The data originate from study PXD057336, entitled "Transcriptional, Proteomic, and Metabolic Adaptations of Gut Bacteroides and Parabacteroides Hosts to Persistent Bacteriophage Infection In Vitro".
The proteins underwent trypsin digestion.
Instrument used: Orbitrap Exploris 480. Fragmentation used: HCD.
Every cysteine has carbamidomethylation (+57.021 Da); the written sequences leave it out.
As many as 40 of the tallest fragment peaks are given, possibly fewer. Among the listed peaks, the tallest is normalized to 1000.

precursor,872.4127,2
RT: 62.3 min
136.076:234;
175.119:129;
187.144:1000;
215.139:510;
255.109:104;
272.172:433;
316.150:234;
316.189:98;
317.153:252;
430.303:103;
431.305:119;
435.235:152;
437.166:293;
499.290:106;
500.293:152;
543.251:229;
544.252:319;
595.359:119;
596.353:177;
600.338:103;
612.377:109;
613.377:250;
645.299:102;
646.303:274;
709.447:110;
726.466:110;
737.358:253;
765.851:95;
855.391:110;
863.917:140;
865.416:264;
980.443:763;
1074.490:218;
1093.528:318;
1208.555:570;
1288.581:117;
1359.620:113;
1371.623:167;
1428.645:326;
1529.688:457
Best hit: TITGYDIDQSNTYPR
Conf.: confident
Could also be: none in contention
Modifications: none | Monoisotopic mass: 1742.8111 Da | Error: -0.2 ppm | Matched intensity: 61% | Backbone bonds with an ion: 11 of 14 | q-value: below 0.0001 | Order not shown by the fragments: T1-I2, Y5-D6, S10-N11
Annotated peaks:
mz,ion
136.08,Y immonium
175.12,y1
187.14,a2
215.14,b2
272.17,y2
316.19,b3
435.24,y3
437.17,internal TGYD
737.36,y6
865.42,y7
980.44,y8
1093.53,y9
1208.56,b11
1371.62,y11
1428.65,y12
1529.69,y13
Likely also present: NGTIADVGDGMNPNIEK (2+), giving y5 600.34, y10 1074.49, y12 1288.58, y13 1359.62